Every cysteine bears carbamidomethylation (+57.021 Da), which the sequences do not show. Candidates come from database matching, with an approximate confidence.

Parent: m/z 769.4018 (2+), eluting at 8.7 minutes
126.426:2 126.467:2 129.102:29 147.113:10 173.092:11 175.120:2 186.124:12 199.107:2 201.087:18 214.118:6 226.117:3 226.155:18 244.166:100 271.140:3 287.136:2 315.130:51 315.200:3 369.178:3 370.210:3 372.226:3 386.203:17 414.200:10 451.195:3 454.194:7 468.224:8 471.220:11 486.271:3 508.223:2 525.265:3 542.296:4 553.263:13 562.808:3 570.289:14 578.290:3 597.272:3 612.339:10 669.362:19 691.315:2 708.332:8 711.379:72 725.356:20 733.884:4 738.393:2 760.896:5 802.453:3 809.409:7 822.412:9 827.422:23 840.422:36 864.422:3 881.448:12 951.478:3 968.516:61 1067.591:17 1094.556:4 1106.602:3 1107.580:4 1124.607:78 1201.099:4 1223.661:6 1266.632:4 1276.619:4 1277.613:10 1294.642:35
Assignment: AENVGVKEPQNGAPK
How sure: 99%
Modified residues: none
Elemental formula: C65H108N20O23
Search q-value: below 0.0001
Protein match: Uncharacterized protein (SMACR_05340, A0A8S8ZSR6)
Species: Sordaria macrospora
Order taken from the database: P9-Q10
Ion assignments:
m/z 129.10: y1-H2O
m/z 147.11: y1
m/z 173.09: a2
m/z 186.12: internal NV-CO
m/z 201.09: b2
m/z 214.12: internal NV
m/z 226.12: internal PQ
m/z 226.16: y2-H2O
m/z 244.17: y2
m/z 271.14: internal NVG
m/z 287.14: a3
m/z 315.13: b3
m/z 315.20: y3
m/z 370.21: internal NVGV
m/z 372.23: y4
m/z 386.20: a4
m/z 414.20: b4
m/z 454.19: b5-NH3
m/z 468.22: internal PQNGA
m/z 471.22: b5
m/z 486.27: y5
m/z 542.30: a6
m/z 553.26: b6-NH3
m/z 562.81: y11²⁺
m/z 570.29: b6
m/z 612.34: y12²⁺
m/z 669.36: y13²⁺
m/z 711.38: y7
m/z 733.88: y14²⁺
m/z 760.90: p-NH3²⁺
m/z 809.41: b8-H2O
m/z 822.41: y8-H2O
m/z 827.42: b8
m/z 840.42: y8
m/z 968.52: y9
m/z 1067.59: y10
m/z 1106.60: y11-H2O
m/z 1107.58: y11-NH3
m/z 1124.61: y11
m/z 1276.62: b13-H2O
m/z 1277.61: b13-NH3
m/z 1294.64: b13

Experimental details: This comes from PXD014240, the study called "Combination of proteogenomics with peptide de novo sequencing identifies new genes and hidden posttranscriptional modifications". The sample is from Sordaria macrospora. Conditions of this sample: strain: R19027 (wild type); genotype: wild type; genome: PRJNA391581; material: mycelium; time: 7 days; medium: BMM liquid medium; method: trypsin digestion, pH 8. Cleaved with trypsin.